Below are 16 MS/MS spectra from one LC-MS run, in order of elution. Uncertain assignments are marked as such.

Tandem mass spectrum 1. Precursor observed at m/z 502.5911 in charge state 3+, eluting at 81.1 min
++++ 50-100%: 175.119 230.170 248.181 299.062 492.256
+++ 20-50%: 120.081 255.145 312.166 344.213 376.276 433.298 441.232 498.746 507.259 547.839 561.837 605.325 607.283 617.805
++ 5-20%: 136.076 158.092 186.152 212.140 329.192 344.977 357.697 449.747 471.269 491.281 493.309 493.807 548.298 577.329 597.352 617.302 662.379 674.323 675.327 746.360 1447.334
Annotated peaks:
  175.12 y1
  329.19 y3
  492.26 y4
  607.28 y5
  344.21 b1
  491.28 b2
  548.30 b3
  605.33 b4
  449.75 b6²⁺
  507.26 b7²⁺
  617.30 b9²⁺
  158.09 y1-NH3
  255.15 y2-NH3
  312.17 y3-NH3
  746.36 y6-NH3
  441.23 b6-NH3²⁺
  498.75 b7-NH3²⁺
  577.33 a4
  120.08 imm F
  136.08 imm Y
  230.17 tag ion
  617.81 b9²⁺ M+1
Candidate: [+229.1629]-NFGGHRDYGPR selected as M+1
Confidence in the match: high, 99%
Theoretical neutral mass: 1503.7534 Da
Explained intensity: 62%
Taxon: Homo sapiens

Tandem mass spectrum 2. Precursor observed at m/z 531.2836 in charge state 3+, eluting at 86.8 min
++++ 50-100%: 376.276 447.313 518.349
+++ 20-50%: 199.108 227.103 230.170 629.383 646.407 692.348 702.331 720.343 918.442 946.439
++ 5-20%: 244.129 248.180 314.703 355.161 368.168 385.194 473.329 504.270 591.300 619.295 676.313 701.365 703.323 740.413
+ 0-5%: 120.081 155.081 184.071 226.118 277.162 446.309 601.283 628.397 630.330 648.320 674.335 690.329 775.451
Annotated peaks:
  376.28 y1
  447.31 y2
  518.35 y3
  646.41 y4
  775.45 y5
  385.19 b3
  619.30 b5
  720.34 b6
  946.44 b8
  628.40 y4-H2O
  629.38 y4-NH3
  368.17 b3-NH3
  601.28 b5-H2O
  702.33 b6-H2O
  591.30 a5
  692.35 a6
  918.44 a8
  199.11 int TP
  227.10 int PE
  355.16 int PEQ
  120.08 imm F
  230.17 tag ion
Candidate: NNRFSTPEQAAK[+229.1629]
Confidence in the match: high, 99%
Theoretical neutral mass: 1590.8317 Da
Explained intensity: 83%
Taxon: Homo sapiens

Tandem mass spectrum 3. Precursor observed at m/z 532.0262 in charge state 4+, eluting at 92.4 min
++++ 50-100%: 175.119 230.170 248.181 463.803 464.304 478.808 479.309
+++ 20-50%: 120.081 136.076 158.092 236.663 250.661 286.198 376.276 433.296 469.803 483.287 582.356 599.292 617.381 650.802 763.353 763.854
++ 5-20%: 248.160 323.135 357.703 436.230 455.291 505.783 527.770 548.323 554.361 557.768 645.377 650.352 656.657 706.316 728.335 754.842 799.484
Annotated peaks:
  175.12 y1
  436.23 y3
  599.29 y4
  728.34 y5
  557.77 y8²⁺
  650.80 y10²⁺
  763.35 y12²⁺
  250.66 b2²⁺
  505.78 b7²⁺
  158.09 y1-NH3
  706.32 y11-NH3²⁺
  754.84 y12-NH3²⁺
  483.29 b2-NH3
  582.36 b3-NH3
  120.08 imm F
  136.08 imm Y
  230.17 tag ion
  763.85 y12²⁺ M+1
Candidate: [+229.1629]-RNVPQGETEREYFNR selected as M+1
Confidence in the match: high, 99%
Theoretical neutral mass: 2123.0711 Da
Explained intensity: 37%
Taxon: Homo sapiens

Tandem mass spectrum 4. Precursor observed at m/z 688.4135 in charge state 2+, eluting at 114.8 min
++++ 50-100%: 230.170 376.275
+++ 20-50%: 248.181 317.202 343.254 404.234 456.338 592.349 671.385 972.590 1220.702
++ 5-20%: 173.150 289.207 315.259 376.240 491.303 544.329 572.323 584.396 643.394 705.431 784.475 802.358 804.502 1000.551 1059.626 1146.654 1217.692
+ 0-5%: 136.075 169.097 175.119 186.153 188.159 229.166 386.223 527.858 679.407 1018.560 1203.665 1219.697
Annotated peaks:
  376.28 y1
  491.30 y2
  592.35 y3
  705.43 y4
  804.50 y5
  972.59 y7
  1059.63 y8
  317.20 b1
  404.23 b2
  572.32 b4
  671.39 b5
  784.48 b6
  1000.55 b8
  386.22 b2-H2O
  289.21 a1
  376.24 a2
  544.33 a4
  643.39 a5
  679.41 p-H2O²⁺
  169.10 int PA
  230.17 tag ion
Candidate: [+229.1629]-SSPAVITDK[+229.1629]
Confidence in the match: high, 99%
Theoretical neutral mass: 1374.8124 Da
Explained intensity: 68%
Taxon: Homo sapiens

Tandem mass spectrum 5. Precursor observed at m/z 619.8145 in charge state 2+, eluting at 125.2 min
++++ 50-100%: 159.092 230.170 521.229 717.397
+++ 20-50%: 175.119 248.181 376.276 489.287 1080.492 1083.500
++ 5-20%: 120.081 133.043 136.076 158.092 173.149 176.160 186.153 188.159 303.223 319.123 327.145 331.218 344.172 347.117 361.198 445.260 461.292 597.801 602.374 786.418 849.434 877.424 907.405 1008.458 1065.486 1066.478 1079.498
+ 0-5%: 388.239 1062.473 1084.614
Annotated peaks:
  175.12 y1
  445.26 y3
  331.22 b1
  388.24 b2
  907.41 b6
  158.09 y1-NH3
  303.22 a1
  230.17 tag ion
Candidate: [+229.1629]-TGM[+15.9949]EENRR selected as M+1
Confidence in the match: medium, 70%

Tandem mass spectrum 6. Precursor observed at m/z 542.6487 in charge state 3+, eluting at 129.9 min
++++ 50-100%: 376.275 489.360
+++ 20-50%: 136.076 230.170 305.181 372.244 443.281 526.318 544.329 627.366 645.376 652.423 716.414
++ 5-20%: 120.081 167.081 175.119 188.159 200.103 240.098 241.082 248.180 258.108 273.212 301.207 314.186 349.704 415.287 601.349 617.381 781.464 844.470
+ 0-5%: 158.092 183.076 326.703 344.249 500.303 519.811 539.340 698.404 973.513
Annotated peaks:
  376.28 y1
  489.36 y2
  652.42 y3
  781.46 y4
  301.21 b1
  372.24 b2
  443.28 b3
  544.33 b4
  645.38 b5
  716.41 b6
  844.47 b7
  973.51 b8
  526.32 b4-H2O
  627.37 b5-H2O
  698.40 b6-H2O
  273.21 a1
  344.25 a2
  415.29 a3
  617.38 a5
  200.10 int AQ
  240.10 int QE-H2O
  258.11 int QE
  136.08 imm Y
  230.17 tag ion
Candidate: [+229.1629]-AAATTAQEYLK[+229.1629] selected as M+1
Confidence in the match: high, 99%
Theoretical neutral mass: 1623.9238 Da
Explained intensity: 79%
Taxon: Homo sapiens

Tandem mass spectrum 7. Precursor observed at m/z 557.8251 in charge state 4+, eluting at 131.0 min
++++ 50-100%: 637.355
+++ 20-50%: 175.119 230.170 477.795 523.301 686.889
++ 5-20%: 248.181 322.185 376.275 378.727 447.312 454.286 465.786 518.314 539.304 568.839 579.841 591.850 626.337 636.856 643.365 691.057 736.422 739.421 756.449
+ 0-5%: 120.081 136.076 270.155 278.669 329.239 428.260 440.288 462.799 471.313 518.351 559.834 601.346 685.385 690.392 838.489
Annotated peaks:
  175.12 y1
  278.67 y4²⁺
  643.37 y5
  322.19 y5²⁺
  756.45 y6
  378.73 y6²⁺
  428.26 y7²⁺
  477.80 y8²⁺
  591.85 y10²⁺
  329.24 b1
  465.79 b4²⁺
  523.30 b5²⁺
  579.84 b6²⁺
  637.36 b7²⁺
  686.89 b8²⁺
  736.42 b9²⁺
  539.30 y4-NH3
  270.16 y4-NH3²⁺
  626.34 y5-NH3
  739.42 y6-NH3
  838.49 y7-NH3
  230.17 tag ion
Candidate: [+229.1629]-VK[+229.1629]EDDLDVVLSPQRR selected as M+1
Confidence in the match: high, 99%
Theoretical neutral mass: 2226.2738 Da
Explained intensity: 73%
Taxon: Homo sapiens

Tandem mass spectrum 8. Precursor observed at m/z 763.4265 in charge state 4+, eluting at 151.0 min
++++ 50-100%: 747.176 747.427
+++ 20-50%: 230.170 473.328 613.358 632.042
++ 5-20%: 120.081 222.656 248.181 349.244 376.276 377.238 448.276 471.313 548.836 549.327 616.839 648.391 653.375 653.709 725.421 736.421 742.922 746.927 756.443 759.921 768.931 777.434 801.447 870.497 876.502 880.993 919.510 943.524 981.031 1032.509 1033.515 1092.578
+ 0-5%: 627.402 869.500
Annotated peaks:
  376.28 y1
  473.33 y2
  653.38 y13³⁺
  377.24 b1
  448.28 b2
  549.33 b3
  648.39 b4
  777.43 b5
  876.50 b6
  1092.58 b8
  725.42 b9²⁺
  880.99 b12²⁺
  981.03 b14²⁺
  627.40 y4-CH4SO
  756.44 y5-CH4SO
  349.24 a1
  747.18 p-CH4SO⁴⁺
  120.08 imm F
  230.17 tag ion
  653.71 y13³⁺ M+1
  747.43 p-CH4SO⁴⁺ M+1
Candidate: [+229.1629]-FATVEVTDK[+229.1629]PVDEALREAM[+15.9949]PK[+229.1629] selected as M+1
Confidence in the match: high, 98%
Theoretical neutral mass: 3048.6774 Da
Explained intensity: 69%
Taxon: Homo sapiens

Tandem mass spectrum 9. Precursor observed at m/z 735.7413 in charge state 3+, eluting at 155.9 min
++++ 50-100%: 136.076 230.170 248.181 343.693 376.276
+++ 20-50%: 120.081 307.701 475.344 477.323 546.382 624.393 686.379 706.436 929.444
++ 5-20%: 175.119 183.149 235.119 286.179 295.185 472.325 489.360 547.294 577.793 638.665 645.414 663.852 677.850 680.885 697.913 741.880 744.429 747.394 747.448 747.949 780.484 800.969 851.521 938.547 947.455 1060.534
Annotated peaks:
  376.28 y1
  477.32 y2
  624.39 y3
  780.48 y5
  851.52 y6
  938.55 y7
  286.18 b3²⁺
  686.38 b4
  343.69 b4²⁺
  577.79 b8²⁺
  677.85 b10²⁺
  741.88 b12²⁺
  706.44 y4-NH3
  120.08 imm F
  136.08 imm Y
  230.17 tag ion
Candidate: [+229.1629]-RANN[+0.9840]TFYGLSAGVFTK[+229.1629]
Confidence in the match: fairly high, 95%
Theoretical neutral mass: 2204.1995 Da
Explained intensity: 56%
Taxon: Homo sapiens

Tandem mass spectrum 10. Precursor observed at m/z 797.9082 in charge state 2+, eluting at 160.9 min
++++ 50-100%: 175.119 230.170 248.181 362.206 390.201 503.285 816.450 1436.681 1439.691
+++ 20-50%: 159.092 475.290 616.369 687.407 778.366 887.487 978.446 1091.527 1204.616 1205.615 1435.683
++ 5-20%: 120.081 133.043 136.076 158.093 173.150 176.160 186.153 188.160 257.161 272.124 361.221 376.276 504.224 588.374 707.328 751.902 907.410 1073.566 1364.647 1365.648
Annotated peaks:
  175.12 y1
  361.22 y3
  707.33 y5
  778.37 y6
  907.41 y7
  978.45 y8
  1091.53 y9
  1204.62 y10
  390.20 b1
  503.29 b2
  616.37 b3
  687.41 b4
  816.45 b5
  887.49 b6
  1073.57 b7
  158.09 y1-NH3
  257.16 y2-NH3
  504.22 y4-NH3
  362.21 a1
  475.29 a2
  588.37 a3
  272.12 int AEA
  133.04 imm C(cam)
  159.09 imm W
  230.17 tag ion
  1205.62 y10 M+1
Candidate: [+229.1629]-C[+57.0215]LIAEAWC[+57.0215]SVR selected as M+1
Confidence in the match: high, 99%
Theoretical neutral mass: 1592.8006 Da
Explained intensity: 74%
Taxon: Homo sapiens

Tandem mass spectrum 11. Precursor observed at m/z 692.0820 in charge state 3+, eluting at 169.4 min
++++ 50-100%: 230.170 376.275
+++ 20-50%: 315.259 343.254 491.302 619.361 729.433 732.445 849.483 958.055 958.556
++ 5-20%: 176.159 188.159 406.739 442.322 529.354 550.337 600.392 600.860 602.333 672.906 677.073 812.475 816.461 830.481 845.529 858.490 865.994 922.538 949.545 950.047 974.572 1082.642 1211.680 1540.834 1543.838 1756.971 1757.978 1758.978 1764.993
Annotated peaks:
  376.28 y1
  491.30 y2
  619.36 y3
  732.45 y4
  845.53 y5
  974.57 y6
  672.91 y9²⁺
  816.46 y12²⁺
  865.99 y13²⁺
  343.25 b1
  442.32 b2
  529.35 b3
  600.39 b4
  729.43 b5
  830.48 b6
  550.34 b8²⁺
  849.48 b13²⁺
  602.33 y3-NH3
  812.48 b6-H2O
  1082.64 b8-NH3
  1211.68 b9-NH3
  315.26 a1
  230.17 tag ion
Candidate: [+229.1629]-LVSAETLREILQDK[+229.1629] selected as M+1
Confidence in the match: high, 99%
Theoretical neutral mass: 2072.2247 Da
Explained intensity: 73%
Taxon: Homo sapiens

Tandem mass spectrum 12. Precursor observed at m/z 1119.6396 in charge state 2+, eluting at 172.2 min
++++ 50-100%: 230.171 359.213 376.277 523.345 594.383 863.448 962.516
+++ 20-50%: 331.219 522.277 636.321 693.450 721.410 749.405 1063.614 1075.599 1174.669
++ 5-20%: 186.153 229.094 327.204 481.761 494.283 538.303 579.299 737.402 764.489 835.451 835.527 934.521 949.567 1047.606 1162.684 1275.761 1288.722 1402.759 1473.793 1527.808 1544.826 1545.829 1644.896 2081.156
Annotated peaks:
  376.28 y1
  523.35 y2
  594.38 y3
  693.45 y4
  764.49 y5
  835.53 y6
  949.57 y7
  1063.61 y8
  1162.68 y9
  1275.76 y10
  359.21 b1
  522.28 b2
  579.30 b3
  636.32 b4
  749.41 b5
  863.45 b6
  962.52 b7
  1075.60 b8
  1174.67 b9
  1288.72 b10
  1402.76 b11
  1473.79 b12
  1544.83 b13
  1527.81 b13-NH3
  331.22 a1
  494.28 a2
  721.41 a5
  835.45 a6
  934.52 a7
  1047.61 a8
  229.09 int NN
  327.20 int LNV
  230.17 tag ion
  1545.83 b13 M+1
Candidate: [+229.1629]-EYGGLNVLVNNAAVAFK[+229.1629] selected as M+1
Confidence in the match: high, 99%
Theoretical neutral mass: 2236.2621 Da
Explained intensity: 96%
Taxon: Homo sapiens

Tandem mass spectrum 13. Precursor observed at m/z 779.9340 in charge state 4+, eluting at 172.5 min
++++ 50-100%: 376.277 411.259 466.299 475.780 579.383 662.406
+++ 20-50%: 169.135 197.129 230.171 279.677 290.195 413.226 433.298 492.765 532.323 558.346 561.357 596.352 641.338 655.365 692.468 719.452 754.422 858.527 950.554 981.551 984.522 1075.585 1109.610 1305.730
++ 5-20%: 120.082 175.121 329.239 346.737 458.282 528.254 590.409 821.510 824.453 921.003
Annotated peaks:
  175.12 y1
  413.23 y3
  528.25 y4
  641.34 y5
  754.42 y6
  981.55 y8
  1109.61 y9
  1305.73 y11
  329.24 b1
  466.30 b2
  579.38 b3
  290.20 b3²⁺
  692.47 b4
  346.74 b4²⁺
  821.51 b5
  411.26 b5²⁺
  950.55 b6
  475.78 b6²⁺
  532.32 b7²⁺
  596.35 b8²⁺
  169.14 int PV-CO
  197.13 int PV
  120.08 imm F
  230.17 tag ion
Candidate: [+229.1629]-VHIIEELQIFSSGQPVQNLLLDTHR selected as M+1
Confidence in the match: high, 99%
Theoretical neutral mass: 3114.7029 Da
Explained intensity: 65%
Taxon: Homo sapiens

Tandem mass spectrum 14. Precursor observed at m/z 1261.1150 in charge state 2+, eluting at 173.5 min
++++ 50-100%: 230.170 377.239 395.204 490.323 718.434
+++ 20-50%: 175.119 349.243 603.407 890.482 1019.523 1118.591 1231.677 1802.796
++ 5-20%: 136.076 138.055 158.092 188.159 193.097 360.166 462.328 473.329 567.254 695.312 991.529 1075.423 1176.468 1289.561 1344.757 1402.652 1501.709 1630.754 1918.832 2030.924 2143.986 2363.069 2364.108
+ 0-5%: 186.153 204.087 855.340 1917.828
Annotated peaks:
  175.12 y1
  395.20 y3
  567.25 y5
  695.31 y6
  855.34 y7
  1075.42 y9
  1176.47 y10
  1289.56 y11
  1402.65 y12
  1501.71 y13
  1630.75 y14
  1802.80 y16
  1917.83 y17
  2030.92 y18
  2143.99 y19
  377.24 b1
  490.32 b2
  603.41 b3
  718.43 b4
  890.48 b6
  1019.52 b7
  1118.59 b8
  1231.68 b9
  1344.76 b10
  158.09 y1-NH3
  349.24 a1
  462.33 a2
  991.53 a7
  136.08 imm Y
  230.17 tag ion
  1918.83 y17 M+1
Candidate: [+229.1629]-FLLDGDEVIITGYC[+57.0215]QGDGYR selected as M+1
Confidence in the match: high, 99%
Theoretical neutral mass: 2519.2205 Da
Explained intensity: 93%
Taxon: Homo sapiens

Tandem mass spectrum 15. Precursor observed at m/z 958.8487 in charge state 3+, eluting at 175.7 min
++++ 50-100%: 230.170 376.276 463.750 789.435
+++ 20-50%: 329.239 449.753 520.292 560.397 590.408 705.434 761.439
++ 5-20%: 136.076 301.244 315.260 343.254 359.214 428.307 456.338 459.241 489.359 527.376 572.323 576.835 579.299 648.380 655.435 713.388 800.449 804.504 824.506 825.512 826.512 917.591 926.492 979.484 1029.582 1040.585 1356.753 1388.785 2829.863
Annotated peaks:
  376.28 y1
  489.36 y2
  590.41 y3
  705.43 y4
  804.50 y5
  917.59 y6
  359.21 b1
  579.30 b3
  789.44 b5
  926.49 b6
  463.75 b6²⁺
  520.29 b7²⁺
  576.84 b8²⁺
  713.39 b10²⁺
  572.32 y8-H2O²⁺
  761.44 a5
  136.08 imm Y
  230.17 tag ion
Candidate: [+229.1629]-EYGPIHILWSASEEDLVDTLK[+229.1629] selected as M+1
Confidence in the match: high, 99%
Theoretical neutral mass: 2872.5264 Da
Explained intensity: 69%
Taxon: Homo sapiens

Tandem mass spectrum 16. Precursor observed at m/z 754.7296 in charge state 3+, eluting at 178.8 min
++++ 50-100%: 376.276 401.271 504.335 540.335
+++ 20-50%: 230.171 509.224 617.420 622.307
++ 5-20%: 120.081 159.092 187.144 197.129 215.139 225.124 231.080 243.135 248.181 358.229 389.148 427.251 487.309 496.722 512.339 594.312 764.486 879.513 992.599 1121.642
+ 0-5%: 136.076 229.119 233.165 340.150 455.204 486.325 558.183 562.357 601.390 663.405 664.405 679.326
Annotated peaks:
  376.28 y1
  504.34 y2
  617.42 y3
  764.49 y4
  879.51 y5
  992.60 y6
  1121.64 y7
  358.23 b1
  509.22 b2
  622.31 b3
  679.33 b4
  486.33 y2-H2O
  487.31 y2-NH3
  594.31 a3
  187.14 int TI-CO
  197.13 int TI-H2O
  215.14 int TI
  225.12 int IE-H2O
  229.12 int ID
  243.14 int IE
  120.08 imm F
  230.17 tag ion
Candidate: [+229.1629]-QC[+47.9847]IGTM[+15.9949]TIEIDFLQK[+229.1629]
Confidence in the match: fairly high, 90%
Theoretical neutral mass: 2261.1689 Da
Explained intensity: 62%
Taxon: Homo sapiens

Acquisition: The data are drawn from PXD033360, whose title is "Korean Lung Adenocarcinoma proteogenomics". The sample comes from Homo sapiens. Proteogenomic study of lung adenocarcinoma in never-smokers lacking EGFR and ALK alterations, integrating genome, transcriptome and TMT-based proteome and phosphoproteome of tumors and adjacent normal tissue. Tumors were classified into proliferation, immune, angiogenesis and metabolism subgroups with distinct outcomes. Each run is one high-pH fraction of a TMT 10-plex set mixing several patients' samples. Recorded for this sample: material: lung tissue; clinical group: never-smoker lung adenocarcinoma without EGFR or ALK alteration; extract: tryptic peptides, high-pH reversed-phase fraction, global proteome; fraction: 17. The protein sample was treated with trypsin for digestion. Instrument and fragmentation method: Q Exactive, HCD.